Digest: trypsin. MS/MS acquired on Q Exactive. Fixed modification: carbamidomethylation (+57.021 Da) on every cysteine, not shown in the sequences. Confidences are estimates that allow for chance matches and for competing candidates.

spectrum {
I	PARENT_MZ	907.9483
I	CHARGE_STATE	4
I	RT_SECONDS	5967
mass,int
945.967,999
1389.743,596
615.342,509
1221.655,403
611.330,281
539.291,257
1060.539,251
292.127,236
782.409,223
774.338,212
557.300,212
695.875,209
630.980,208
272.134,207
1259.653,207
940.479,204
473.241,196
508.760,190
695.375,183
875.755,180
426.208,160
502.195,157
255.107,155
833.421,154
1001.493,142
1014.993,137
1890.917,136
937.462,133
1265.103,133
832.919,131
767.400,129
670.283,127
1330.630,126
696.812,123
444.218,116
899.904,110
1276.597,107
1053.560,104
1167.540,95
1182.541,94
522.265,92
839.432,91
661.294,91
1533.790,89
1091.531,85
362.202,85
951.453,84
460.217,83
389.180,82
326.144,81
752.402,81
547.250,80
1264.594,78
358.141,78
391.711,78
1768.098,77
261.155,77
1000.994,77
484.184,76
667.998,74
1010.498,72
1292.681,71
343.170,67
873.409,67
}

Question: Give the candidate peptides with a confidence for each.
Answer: NR[Deamidated]ATLPQYASSASVYQPEMGSPAPAITSHPGVTNK
Probability: 0.99

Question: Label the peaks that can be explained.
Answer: y2 (261.155), y3 (362.202), y6 (615.342), y7 (752.402), y8 (839.432), y9 (940.479), y10 (1053.560), y12 (1221.655), y12++ (611.330), y13 (1292.681), y14 (1389.743), y14++ (695.375), y16 (1533.790), y16++ (767.400), y17++ (832.919), y19 (1890.917), y19++ (945.967), y19+++ (630.980), y21++ (1091.531), b2 (272.134), b3 (343.170), b4 (444.218), b5 (557.300), b7 (782.409), b7++ (391.711), b8++ (473.241), b9++ (508.760), y19-NH3++ (937.462), y20-H2O++ (1000.994), y20-NH3++ (1001.493), b2-NH3 (255.107), b3-NH3 (326.144), b4-H2O (426.208), b5-H2O (539.291), b13-H2O (1330.630), int. QY (292.127), int. PEM (358.141), int. PQY (389.180), int. PQYA (460.217), int. PEMGS (502.195), int. PQYAS (547.250), y14++ 13C (695.875), y17++ 13C (833.421)